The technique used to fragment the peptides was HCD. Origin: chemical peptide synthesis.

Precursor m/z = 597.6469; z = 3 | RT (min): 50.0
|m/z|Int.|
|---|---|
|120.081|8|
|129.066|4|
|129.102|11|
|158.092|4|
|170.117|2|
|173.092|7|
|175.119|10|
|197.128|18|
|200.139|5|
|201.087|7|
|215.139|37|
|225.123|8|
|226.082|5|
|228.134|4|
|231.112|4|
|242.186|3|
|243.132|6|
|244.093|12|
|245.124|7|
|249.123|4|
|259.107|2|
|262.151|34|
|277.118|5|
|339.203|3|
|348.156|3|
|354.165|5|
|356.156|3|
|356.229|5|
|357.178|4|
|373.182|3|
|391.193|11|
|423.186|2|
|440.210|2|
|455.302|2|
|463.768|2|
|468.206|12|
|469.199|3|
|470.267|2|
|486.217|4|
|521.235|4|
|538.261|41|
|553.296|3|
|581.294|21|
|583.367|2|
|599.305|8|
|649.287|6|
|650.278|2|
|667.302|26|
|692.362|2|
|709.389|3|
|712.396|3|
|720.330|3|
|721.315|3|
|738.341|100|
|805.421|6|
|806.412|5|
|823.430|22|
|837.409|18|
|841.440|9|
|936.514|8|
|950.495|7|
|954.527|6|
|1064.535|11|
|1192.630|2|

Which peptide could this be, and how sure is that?
EIENLKNLVAEFESR
Probability correct: 0.99

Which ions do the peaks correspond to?
120.08	imm F
158.09	y1-NH3
173.09	int(AE-CO)
175.12	y1
200.14	int(NL-CO)
201.09	int(AE)
215.14	a2
225.12	b2-H2O
226.08	int(EN-H2O)
228.13	int(NL)
242.19	int(LK)
243.13	b2
244.09	int(EN)
245.12	y2-NH3
249.12	int(EF-CO)
259.11	int(EF-H2O)
262.15	y2
277.12	int(EF)
348.16	int(AEF)
354.17	b3-H2O
356.23	int(NLK)
357.18	int(IEN)
373.18	y3-H2O
391.19	y3
468.21	b4-H2O
486.22	b4
521.24	y4-NH3
538.26	y4
581.29	b5-H2O
599.31	b5
649.29	y5-H2O
650.28	y5-NH3
667.30	y5
692.36	b12-NH3++
709.39	b6-H2O
720.33	y6-H2O
721.32	y6-NH3
738.34	y6
823.43	b7-H2O
837.41	y7
841.44	b7
936.51	b8-H2O
950.50	y8
954.53	b8
1064.54	y9
1192.63	y10

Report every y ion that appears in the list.
y1, y2, y3, y4, y5, y6, y7, y8, y9 and y10.

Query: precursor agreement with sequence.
-1.2 ppm, based on a calculated m/z of 597.6476.